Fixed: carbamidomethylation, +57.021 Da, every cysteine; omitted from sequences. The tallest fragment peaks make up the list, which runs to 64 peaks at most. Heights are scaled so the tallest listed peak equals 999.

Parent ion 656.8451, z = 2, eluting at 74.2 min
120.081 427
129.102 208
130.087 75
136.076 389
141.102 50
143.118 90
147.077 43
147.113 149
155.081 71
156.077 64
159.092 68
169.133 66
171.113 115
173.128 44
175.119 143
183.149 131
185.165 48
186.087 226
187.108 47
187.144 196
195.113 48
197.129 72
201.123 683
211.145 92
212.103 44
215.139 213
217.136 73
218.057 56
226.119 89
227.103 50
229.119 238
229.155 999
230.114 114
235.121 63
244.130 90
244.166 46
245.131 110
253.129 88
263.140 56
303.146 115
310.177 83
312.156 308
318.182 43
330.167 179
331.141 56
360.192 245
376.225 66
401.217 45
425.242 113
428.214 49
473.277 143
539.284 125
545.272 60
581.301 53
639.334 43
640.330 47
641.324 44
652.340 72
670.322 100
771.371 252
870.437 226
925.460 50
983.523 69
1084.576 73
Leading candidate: DITLVTMTQYK (0.99)
Mods: none
Calculated mass: 1311.6744 Da
Mass error: +0.9 ppm
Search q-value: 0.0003
Order taken from the database: D1-I2, T8-Q9
What each peak is: y1-H2O at 129.102, y1-NH3 at 130.087, imm(Y) at 136.076, y1 at 147.113, a2 at 201.123, b2 at 229.119, y2 at 310.177, b3-H2O at 312.156, b3 at 330.167, b4-H2O at 425.242, y4 at 539.284, y5 at 670.322, y6 at 771.371, y7 at 870.437, y8 at 983.523, y9 at 1084.576

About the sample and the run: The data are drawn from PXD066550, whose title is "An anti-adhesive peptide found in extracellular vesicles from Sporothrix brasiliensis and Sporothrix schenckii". Organism(s): Sporothrix sp. Peptides were produced with trypsin as the protease. MS instrument: Orbitrap Exploris 480 | fragmentation: HCD.